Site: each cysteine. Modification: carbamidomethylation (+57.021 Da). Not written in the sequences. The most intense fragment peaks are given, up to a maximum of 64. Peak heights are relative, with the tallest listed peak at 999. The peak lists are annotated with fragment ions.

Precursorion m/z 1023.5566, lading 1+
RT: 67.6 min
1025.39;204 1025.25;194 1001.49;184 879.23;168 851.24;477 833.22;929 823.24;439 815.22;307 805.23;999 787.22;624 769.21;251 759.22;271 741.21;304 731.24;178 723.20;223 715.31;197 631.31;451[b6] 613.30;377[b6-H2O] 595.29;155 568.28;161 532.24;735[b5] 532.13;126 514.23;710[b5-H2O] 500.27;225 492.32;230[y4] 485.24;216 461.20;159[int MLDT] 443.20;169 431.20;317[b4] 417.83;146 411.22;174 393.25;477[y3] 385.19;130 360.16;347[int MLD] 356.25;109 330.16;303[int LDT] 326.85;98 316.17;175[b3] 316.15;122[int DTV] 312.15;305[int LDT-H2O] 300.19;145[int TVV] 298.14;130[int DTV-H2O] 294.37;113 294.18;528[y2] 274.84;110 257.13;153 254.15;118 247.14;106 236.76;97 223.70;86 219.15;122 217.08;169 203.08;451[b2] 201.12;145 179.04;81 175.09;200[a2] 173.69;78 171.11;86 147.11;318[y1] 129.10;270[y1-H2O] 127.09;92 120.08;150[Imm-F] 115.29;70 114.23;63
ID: AMLDTVVFK
ID confidence: 0.99
Modified residues: none | Chemical formula: C47H78N10O13S | Calculated mass: 1022.5471 Da | Explained intensity: 42% | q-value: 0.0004 | Source protein: 26S proteasome non-ATPase regulatory subunit 14 (PSMD14, O00487) | Organism: Homo sapiens | Precursor neutral mass: 1022.549 Da

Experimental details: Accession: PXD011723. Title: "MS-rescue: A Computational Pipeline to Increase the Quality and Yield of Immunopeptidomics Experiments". The material is from Homo sapiens. Conditions of this sample: strain: Jurkat; material: cells; health: T-cell acute lymphoblastic leukemia; treatment: lysis with Triton X-100; dose: 0.113% (w/v); detergent concentration: high relative to critical micelle concentration; extract: HLA class I immunoprecipitation (W6/32); fraction: pooled odd fractions. The peptides were not produced by a protease digestion step. Spectra were acquired on Orbitrap Fusion Lumos.